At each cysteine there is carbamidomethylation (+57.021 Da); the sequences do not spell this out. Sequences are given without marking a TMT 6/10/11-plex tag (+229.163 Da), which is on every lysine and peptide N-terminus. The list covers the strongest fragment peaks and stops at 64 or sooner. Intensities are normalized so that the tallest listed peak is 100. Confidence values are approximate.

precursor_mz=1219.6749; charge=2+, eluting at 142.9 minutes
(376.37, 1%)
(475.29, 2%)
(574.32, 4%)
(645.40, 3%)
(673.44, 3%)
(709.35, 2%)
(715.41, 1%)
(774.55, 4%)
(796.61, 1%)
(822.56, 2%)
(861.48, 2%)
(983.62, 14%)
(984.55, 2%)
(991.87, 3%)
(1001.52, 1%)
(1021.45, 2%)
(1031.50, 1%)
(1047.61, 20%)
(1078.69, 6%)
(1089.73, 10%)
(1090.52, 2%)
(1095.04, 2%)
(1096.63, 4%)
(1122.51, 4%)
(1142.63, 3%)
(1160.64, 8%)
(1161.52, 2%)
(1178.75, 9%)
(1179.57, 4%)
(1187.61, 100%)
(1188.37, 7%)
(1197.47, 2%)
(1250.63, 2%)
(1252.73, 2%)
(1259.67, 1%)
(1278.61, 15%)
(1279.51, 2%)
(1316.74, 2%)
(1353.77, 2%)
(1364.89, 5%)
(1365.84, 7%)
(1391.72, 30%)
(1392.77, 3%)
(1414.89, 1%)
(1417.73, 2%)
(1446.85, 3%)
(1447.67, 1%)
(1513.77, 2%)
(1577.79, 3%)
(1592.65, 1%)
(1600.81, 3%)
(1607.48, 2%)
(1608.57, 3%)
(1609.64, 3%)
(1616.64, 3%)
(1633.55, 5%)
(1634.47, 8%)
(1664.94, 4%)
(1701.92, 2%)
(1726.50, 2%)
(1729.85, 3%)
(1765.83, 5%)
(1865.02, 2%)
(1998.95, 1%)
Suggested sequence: TSGVVTSCTGVLPQLSM[Oxidation]VK
P(correct): 99%
Could also be: n/a
Chemical formula: C99[13C]8H186N24[15N]2O33S2
Precursor mass error: +1.1 ppm
Intensity explained: 36%
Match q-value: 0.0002
Residues whose order the peaks leave open: T1-V4, P13-Q14, S16-K19
Peak labels:
709.35,y4
822.56,y5
1047.61,y7
1160.64,y8
1316.74,y10
1417.73,y11
1577.79,y12
1664.94,y13
1765.83,y14
574.32,b4
673.44,b5
774.55,b6
861.48,b7
1021.45,b8
1122.51,b9
1179.57,b10
1278.61,b11
1391.72,b12
1729.85,b15
1142.63,y8-H2O
645.40,a5
1701.92,a15
1279.51,b11 isotope
1392.77,b12 isotope

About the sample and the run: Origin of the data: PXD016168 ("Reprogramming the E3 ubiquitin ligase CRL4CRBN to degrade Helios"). Material from Homo sapiens was analysed. Conditions of this sample: run type: fraction series; strain: Jurkat; material: cells; health: T-cell acute lymphoblastic leukemia cell line; time: 4 hours; tmt channels: vehicle (DMSO) x3, ALV1 1 µM, ALV2 1 µM; fraction: 5. Cleaved with trypsin. Instrument: Orbitrap Fusion Lumos (fragmentation by CID). Fragment tolerance: 0.5 m/z.